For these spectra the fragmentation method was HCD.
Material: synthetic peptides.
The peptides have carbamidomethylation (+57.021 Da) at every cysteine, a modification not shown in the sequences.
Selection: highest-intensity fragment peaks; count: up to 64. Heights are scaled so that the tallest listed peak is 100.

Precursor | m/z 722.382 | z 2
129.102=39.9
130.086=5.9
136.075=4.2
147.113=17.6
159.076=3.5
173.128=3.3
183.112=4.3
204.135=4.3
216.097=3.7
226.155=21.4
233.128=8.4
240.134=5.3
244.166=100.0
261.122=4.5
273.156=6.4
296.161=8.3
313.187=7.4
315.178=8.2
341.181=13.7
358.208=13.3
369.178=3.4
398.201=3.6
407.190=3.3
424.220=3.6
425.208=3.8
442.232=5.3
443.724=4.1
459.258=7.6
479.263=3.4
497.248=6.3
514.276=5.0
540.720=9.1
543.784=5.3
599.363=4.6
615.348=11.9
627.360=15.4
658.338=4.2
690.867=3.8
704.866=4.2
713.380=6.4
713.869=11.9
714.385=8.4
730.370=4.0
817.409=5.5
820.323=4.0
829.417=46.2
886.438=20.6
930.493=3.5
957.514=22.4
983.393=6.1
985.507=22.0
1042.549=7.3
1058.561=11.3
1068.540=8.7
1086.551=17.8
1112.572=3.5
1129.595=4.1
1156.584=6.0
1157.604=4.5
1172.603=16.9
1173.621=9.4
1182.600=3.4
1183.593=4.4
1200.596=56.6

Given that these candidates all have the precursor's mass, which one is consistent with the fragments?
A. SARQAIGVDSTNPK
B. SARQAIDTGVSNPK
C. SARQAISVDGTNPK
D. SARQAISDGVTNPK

The answer is D, SARQAISDGVTNPK. Compare the matched b and y ions: 15 for A, 13 for B, 17 for C and 21 for D.

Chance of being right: 99%
Assignments: 129.102 y1-H2O, 130.086 y1-NH3, 147.113 y1, 159.076 b2, 216.097 internal-TN, 226.155 y2-H2O, 244.166 y2, 313.187 internal-QAI, 315.178 b3, 341.181 y3-NH3, 358.208 y3, 442.232 y4-NH3, 443.724 b9++, 459.258 y4, 497.248 b5-NH3, 514.276 b5, 543.784 b11++, 599.363 a6, 615.348 y6, 627.360 b6, 713.380 precursor-H2O++, 713.869 precursor-NH3++, 714.385 b7, 730.370 y7, 817.409 y8, 829.417 b8, 886.438 b9, 930.493 y9, 957.514 a10, 985.507 b10, 1058.561 a11, 1068.540 b11-H2O, 1086.551 b11, 1112.572 y11-NH3, 1129.595 y11, 1172.603 a12, 1182.600 b12-H2O, 1183.593 b12-NH3, 1200.596 b12